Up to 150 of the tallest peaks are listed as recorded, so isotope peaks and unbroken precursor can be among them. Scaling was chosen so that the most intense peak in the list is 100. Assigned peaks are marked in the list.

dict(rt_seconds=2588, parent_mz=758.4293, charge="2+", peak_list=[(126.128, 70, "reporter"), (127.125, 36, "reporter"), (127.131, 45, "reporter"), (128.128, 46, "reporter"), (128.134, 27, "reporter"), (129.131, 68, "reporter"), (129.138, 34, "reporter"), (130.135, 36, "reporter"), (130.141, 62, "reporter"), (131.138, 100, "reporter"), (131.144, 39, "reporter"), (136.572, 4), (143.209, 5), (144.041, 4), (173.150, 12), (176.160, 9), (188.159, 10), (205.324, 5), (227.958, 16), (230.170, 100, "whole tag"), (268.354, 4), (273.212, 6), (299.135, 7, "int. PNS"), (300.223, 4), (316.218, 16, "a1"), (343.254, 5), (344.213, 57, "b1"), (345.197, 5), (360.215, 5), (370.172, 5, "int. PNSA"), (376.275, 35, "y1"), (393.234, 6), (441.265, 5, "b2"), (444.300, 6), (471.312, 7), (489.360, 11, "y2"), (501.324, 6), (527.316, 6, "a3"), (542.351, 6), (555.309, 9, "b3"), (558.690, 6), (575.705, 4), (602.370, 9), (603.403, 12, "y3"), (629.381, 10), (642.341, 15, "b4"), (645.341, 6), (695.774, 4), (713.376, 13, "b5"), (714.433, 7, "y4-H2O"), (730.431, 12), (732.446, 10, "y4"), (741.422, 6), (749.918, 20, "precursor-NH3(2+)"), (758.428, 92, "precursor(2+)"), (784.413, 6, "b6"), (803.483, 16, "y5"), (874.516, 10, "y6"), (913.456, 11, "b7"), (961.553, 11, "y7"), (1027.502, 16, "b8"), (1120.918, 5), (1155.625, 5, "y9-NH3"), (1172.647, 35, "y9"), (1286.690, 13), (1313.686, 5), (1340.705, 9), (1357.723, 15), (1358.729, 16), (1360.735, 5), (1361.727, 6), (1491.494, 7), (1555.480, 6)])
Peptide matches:
1. (tmt)-NPNSAAENIK(tmt) | very strong, 99%
Mods: a TMT 6/10/11-plex tag on the N-terminus and a TMT 6/10/11-plex tag on K10
Formula: C59[13C]8H112N16[15N]2O21
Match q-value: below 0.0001
Neutral mass: 1514.844 Da

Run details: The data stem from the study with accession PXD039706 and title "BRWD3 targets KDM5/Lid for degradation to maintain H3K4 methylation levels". Sampled organism(s): Drosophila melanogaster. The sample: material: embryos; time: 18-24 h after egg laying; extract: anti-HA immunoprecipitation; mixed conditions: BRWD3-HA IP and Oregon-R control IP, 3 replicates each. For digestion, trypsin was used. Mass spectrometer Orbitrap Fusion, fragmentation HCD.